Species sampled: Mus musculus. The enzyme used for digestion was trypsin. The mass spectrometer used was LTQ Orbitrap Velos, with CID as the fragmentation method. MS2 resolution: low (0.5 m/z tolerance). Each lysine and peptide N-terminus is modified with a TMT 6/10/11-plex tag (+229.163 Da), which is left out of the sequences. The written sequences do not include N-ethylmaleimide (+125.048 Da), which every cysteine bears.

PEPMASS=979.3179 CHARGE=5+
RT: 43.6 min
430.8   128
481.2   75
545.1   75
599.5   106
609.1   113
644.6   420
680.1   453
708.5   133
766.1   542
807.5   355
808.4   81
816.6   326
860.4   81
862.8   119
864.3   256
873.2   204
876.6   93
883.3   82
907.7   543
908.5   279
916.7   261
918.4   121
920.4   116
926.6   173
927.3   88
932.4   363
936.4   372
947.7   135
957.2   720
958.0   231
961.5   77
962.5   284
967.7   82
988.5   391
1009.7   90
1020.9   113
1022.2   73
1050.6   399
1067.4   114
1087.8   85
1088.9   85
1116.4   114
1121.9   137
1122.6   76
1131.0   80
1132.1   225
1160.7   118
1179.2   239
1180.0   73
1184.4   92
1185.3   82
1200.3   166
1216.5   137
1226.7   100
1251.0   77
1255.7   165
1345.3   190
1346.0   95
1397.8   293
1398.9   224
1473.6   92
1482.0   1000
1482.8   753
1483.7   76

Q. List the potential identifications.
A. {"TKGDTPASAAGDTLSVPAPAVQHEDTIKTECPNTNEGK": 0.99}

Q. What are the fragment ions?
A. 430.8 b4++; 481.2 b5++; 545.1 y3-NH3; 609.1 b8++ or y8++; 644.6 b9++; 680.1 b10++; 708.5 b11++; 766.1 b12++; 816.6 b13++; 860.4 b4; 873.2 b14++; 916.7 b15++; 932.4 y20+++; 961.5 b5; 988.5 y7; 1009.7 y13++; 1050.6 y24+++ or b18++; 1121.9 y26+++; 1179.2 y28+++; 1200.3 y16++; 1216.5 y8; 1397.8 y20++ or b11-H2O; 1482.0 y22++